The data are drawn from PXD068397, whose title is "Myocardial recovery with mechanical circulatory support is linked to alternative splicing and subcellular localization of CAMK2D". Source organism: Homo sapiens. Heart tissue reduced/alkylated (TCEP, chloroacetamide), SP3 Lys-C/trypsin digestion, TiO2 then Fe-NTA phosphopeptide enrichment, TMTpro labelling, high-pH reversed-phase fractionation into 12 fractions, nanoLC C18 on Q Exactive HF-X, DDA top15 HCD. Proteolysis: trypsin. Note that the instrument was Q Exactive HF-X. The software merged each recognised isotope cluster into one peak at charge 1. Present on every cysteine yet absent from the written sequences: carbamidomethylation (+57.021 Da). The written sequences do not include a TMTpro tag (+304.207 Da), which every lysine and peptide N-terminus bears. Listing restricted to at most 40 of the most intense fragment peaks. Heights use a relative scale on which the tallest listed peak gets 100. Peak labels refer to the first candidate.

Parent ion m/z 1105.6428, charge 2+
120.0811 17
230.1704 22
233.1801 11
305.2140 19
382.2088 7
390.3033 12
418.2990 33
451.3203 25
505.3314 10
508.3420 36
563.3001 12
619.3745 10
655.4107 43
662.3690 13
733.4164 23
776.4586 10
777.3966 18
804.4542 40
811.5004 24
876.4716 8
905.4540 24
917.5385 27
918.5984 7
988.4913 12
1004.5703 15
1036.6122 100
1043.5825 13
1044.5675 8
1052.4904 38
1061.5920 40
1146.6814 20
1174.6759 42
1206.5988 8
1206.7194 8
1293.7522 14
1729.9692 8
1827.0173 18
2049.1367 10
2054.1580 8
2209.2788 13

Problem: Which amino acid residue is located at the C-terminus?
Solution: Lysine, symbol K.

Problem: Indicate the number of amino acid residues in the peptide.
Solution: Length: 16 residues.

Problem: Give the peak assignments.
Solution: 120.08 is Imm-F, 305.21 is intact tag, 382.21 is internal PQGV, 390.30 is a1, 418.30 is b1, 451.32 is y1, 505.33 is b2, 508.34 is y2, 619.37 is b3, 655.41 is y3, 733.42 is b4, 776.46 is a5, 804.45 is b5, 811.50 is y5, 917.54 is b6, 1004.57 is b7, 1036.61 is y7, 1043.58 is b8-H2O, 1044.57 is b8-NH3, 1061.59 is b8, 1146.68 is a9, 1174.68 is b9, 1206.72 is y9, 1293.75 is y10

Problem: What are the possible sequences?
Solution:
  LSNNALSGLPQGVFGK | very strong

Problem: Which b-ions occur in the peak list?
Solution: b1, b2, b3, b4, b5, b6, b7, b8 and b9.

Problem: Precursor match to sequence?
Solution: The calculated m/z is 1105.6431, so the error is -0.2 ppm.

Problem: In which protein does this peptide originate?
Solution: Carboxypeptidase N subunit 2 (CPN2, P22792), residues 200 to 215.